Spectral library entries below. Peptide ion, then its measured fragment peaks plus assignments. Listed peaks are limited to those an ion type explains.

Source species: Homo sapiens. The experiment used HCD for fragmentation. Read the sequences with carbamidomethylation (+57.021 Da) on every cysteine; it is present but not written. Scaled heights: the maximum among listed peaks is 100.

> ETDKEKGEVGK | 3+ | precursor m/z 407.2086
88.040 2 imm(D)
102.055 9 a(1)
129.102 54 y(1)-H2O
130.086 8 y(1)-NH3
147.113 14 y(1)
186.124 3 y(2)-H2O
187.071 2 internal GE
204.134 6 y(2)
213.087 2 b(2)-H2O
216.134 7 internal DK-CO
240.134 3 internal KE-H2O
244.129 2 internal DK
258.145 2 internal KE
303.202 5 y(3)
401.207 100 prec-H2O(3+)
437.754 6 y(8)(2+)
450.206 3 b(8)-H2O(2+)
489.264 14 y(5)
495.267 8 y(9)(2+)
499.747 2 b(9)-H2O(2+)
528.252 2 b(10)-H2O(2+)
537.259 7 b(10)(2+)
545.791 8 y(10)(2+)
585.248 3 b(5)-H2O
599.351 18 y(6)-H2O
Confidence: fairly confident

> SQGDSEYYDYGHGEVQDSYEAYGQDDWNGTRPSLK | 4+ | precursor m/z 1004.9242
371.119 13 b(4)-NH3
388.145 9 b(4)
444.281 9 y(4)
529.792 20 y(9)(2+)
587.303 18 y(10)(2+)
600.381 10 y(5)
737.354 26 y(13)(2+)
758.445 8 y(7)
818.883 22 y(14)(2+)
854.407 12 y(15)(2+)
872.487 8 y(8)
991.442 23 y(26)(3+)
1058.570 25 y(9)
1084.129 23 y(28)(3+)
1101.484 24 y(19)(2+)
1173.589 23 y(10)
1210.510 25 y(31)(3+)
1248.874 9 y(32)(3+)
1267.862 100 y(33)(3+)
1288.622 25 y(11)
1308.087 21 y(23)(2+)
1473.696 28 y(13)
1474.709 38 y(13)+i
Confidence: confident

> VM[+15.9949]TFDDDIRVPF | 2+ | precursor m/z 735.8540
120.081 10 imm(F)
166.087 100 y(1)
183.114 10 b(2)-CH4SO
221.096 2 internal M[+15.9949]T-CO
247.112 31 b(2)
249.091 2 internal M[+15.9949]T
263.141 53 y(2)
270.194 8 internal IR
284.163 10 b(3)-CH4SO
330.150 9 b(3)-H2O
348.161 7 b(3)
362.209 3 y(3)
369.264 3 internal IRV
385.223 3 internal DIR
518.312 19 y(4)
631.396 78 y(5)
746.430 18 y(6)
844.428 2 y(7)-NH3
861.451 19 y(7)
976.482 28 y(8)
1045.504 10 b(9)-CH4SO
1109.504 9 b(9)
1123.548 19 y(9)
1144.573 3 b(10)-CH4SO
1206.585 2 y(10)-H2O
1224.596 39 y(10)
Confidence: confident